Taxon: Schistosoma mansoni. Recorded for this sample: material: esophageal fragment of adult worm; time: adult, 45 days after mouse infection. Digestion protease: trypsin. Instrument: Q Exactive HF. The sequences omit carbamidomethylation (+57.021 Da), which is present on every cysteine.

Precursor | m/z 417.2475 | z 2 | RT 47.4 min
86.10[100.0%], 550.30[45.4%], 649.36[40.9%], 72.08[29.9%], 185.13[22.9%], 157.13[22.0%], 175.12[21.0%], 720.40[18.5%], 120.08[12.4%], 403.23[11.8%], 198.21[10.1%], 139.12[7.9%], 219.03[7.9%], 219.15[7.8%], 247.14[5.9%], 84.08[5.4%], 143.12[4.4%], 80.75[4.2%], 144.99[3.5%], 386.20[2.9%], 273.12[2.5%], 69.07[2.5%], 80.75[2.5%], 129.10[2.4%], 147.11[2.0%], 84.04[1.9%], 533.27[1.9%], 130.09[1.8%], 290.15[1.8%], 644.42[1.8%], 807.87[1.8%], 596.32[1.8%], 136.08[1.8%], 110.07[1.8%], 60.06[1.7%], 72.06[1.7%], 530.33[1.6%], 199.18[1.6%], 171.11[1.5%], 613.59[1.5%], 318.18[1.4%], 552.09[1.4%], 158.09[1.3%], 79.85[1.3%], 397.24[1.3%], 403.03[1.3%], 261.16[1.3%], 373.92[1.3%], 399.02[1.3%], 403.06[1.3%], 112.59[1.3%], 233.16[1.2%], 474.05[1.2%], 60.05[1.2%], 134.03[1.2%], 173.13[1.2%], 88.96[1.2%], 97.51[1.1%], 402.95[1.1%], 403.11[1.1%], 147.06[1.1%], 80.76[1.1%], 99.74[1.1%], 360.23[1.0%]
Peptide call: IAVFLDR
Certainty: very strong
Lower-ranked matches: none
Modified residues: none | Formula: C39H64N10O10 | Monoisotopic mass: 832.4807 Da | Error: -0.3 ppm | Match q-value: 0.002 | From protein: Transmembrane protein (A0A3Q0KSY7) | Protein positions: 90-96 | Neutral mass: 832.480 Da | Order not fixed by the main ion series: none
Peak annotations: 72.08 imm(V) | 86.10 imm(L/I) | 120.08 imm(F) | 143.12 internal AV-CO | 157.13 a2 | 158.09 y1-NH3 | 171.11 internal AV | 175.12 y1 | 185.13 b2 | 219.15 internal VF-CO | 233.16 internal FL-CO | 247.14 internal VF | 261.16 internal FL | 273.12 y2-NH3 | 290.15 y2 | 318.18 internal AVF | 360.23 internal VFL | 386.20 y3-NH3 | 403.23 y3 | 533.27 y4-NH3 | 550.30 y4 | 649.36 y5 | 720.40 y6